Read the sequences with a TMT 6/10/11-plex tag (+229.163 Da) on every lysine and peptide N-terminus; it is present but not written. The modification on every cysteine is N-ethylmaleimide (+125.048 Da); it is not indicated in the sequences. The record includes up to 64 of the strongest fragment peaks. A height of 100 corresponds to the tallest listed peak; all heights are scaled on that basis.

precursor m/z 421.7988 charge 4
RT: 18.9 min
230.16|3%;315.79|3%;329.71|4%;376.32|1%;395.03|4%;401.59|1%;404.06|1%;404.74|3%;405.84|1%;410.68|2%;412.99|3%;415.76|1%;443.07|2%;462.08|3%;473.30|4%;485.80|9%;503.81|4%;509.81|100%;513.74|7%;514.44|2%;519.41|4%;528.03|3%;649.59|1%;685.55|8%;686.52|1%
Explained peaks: 473.30: y2 +PK
Ranking:
* KIPGKPK (90%)
Chemical formula: C68[13C]16H146N14[15N]4O16 | Calculated mass: 1683.1582 Da | Precursor mass error: +4.7 ppm | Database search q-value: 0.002 | Order taken from the database: K1-K5, P6-K7

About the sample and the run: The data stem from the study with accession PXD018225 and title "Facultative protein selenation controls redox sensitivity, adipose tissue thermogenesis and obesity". The sample under study is from Mus musculus. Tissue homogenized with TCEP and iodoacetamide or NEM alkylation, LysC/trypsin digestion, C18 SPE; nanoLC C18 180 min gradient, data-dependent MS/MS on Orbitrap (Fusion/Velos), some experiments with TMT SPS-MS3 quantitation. Proteins were cut into peptides with trypsin. Instrument = LTQ Orbitrap Velos; fragmentation = CID. Fragment m/z values are accurate only to about 0.5.